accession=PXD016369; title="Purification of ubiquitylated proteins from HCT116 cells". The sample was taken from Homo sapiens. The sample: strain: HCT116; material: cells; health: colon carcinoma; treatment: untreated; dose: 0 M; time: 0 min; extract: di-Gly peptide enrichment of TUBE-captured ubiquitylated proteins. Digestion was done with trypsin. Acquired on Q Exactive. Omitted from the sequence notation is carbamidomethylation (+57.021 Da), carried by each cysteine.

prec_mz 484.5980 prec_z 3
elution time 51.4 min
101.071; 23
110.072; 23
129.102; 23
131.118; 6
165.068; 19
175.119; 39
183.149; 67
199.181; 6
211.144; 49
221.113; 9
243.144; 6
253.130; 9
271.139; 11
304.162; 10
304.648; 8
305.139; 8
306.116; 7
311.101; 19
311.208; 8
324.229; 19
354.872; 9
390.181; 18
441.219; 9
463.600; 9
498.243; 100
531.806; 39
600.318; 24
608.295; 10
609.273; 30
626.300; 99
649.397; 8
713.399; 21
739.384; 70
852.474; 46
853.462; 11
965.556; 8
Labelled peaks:
ion	m/z
y1	175.119
y2	304.162
y3	441.219
y3^2	221.113
y4	498.243
y5	626.300
y6	739.384
y7	852.474
y8	965.556
y9^2	531.806
y9^3	354.872
b2	390.181
b4	600.318
b5	713.399
y5-H2O	608.295
y5-NH3	609.273
y5-H2O^2	304.648
y5-NH3^2	305.139
int. PI-CO	183.149
int. PI	211.144
int. PIL	324.229
imm(Q)	101.071
imm(H)	110.072
Matches:
* M[+15.9949]K[+114.0429]PILLQGHER (prob. 0.99)
Modifications: oxidation on M1 and a diglycine remnant of ubiquitin on K2 | Precursor error: +0.5 ppm | Cleavages seen: 9 of 10 | Taxon: Homo sapiens | Precursor neutral mass: 1450.772 Da | Order not shown by the fragments: M1-K2